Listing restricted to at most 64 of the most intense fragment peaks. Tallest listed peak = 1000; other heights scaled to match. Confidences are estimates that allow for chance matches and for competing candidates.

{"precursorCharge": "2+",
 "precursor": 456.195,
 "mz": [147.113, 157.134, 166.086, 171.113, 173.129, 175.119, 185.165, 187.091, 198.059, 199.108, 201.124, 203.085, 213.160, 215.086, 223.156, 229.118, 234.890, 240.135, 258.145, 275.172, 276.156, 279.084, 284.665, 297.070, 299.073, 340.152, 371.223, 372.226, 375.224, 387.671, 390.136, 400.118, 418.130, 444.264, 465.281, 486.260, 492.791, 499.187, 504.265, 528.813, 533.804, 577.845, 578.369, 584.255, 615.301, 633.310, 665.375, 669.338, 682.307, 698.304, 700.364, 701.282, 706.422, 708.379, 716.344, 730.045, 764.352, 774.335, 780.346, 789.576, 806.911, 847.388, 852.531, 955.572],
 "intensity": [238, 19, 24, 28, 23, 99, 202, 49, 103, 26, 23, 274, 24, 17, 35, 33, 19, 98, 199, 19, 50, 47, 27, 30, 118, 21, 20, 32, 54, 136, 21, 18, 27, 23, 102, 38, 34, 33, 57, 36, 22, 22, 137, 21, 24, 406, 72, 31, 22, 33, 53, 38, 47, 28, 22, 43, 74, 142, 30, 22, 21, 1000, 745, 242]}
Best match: M[+15.9949]MEEVEK, probability 80%; or MM[+15.9949]EEVEK, probability 20%
The site of the modification is ambiguous.
Precursor neutral mass: 910.375 Da
Marked peaks under the best match:
147.113 → y1
276.156 → y2
375.224 → y3
504.265 → y4
633.310 → y5
764.352 → y6
279.084 → b2
258.145 → y2-H2O
486.260 → y4-H2O
615.301 → y5-H2O
215.086 → b2-CH4SO
701.282 → b6-CH4SO
390.136 → internal MEE

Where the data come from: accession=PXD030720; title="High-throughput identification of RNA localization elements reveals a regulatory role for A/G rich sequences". Origin (species): Mus musculus. Sample conditions: material: RNA pull-down eluate from differentiated neuronal cell lysate; extract: desthiobiotinylated RNA affinity purification. The sample was digested using trypsin. Data were collected on Q Exactive HF. These are deconvoluted peaks, so an ion of higher charge, the precursor included, can appear at its 1+ m/z.